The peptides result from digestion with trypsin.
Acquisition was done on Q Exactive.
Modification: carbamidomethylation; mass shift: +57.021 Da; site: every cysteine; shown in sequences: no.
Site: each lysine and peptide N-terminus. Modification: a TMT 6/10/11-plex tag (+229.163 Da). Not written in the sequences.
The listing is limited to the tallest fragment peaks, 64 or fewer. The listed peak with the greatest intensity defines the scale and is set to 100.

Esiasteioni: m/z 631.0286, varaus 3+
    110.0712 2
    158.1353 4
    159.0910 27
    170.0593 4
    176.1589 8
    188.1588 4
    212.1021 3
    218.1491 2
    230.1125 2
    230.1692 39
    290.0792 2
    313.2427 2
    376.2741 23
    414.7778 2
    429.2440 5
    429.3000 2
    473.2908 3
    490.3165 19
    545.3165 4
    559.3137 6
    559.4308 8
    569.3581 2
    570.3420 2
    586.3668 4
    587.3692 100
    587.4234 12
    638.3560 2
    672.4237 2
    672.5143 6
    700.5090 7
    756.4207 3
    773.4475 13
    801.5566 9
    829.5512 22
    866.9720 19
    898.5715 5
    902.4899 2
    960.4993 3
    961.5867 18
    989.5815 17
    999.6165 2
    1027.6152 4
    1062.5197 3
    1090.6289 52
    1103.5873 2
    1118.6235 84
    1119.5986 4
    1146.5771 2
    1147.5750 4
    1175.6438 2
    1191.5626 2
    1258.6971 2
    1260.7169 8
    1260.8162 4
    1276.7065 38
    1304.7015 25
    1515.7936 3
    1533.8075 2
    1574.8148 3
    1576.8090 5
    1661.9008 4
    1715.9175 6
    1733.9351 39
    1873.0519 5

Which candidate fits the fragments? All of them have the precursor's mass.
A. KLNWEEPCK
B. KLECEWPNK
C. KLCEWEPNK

KLECEWPNK, candidate B.

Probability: 0.99
Fragment matches:
587.3692	y_3
1118.6235	b_5
1090.6289	a_5
230.1692	tag ion
1276.7065	a_6
159.0910	W immonium
1304.7015	b_6
376.2741	y_1
829.5512	b_3
490.3165	y_2
961.5867	a_4
989.5815	b_4
773.4475	y_4
587.4234	b_1
801.5566	a_3
559.4308	a_1
700.5090	b_2
672.5143	a_2
1062.5197	y_6
473.2908	y_2-NH3
1515.7936	b_8
212.1021	PN internal
756.4207	y_4-NH3
902.4899	y_5
290.0792	EC internal
570.3420	y_3-NH3
569.3581	y_3-H2O
1191.5626	y_7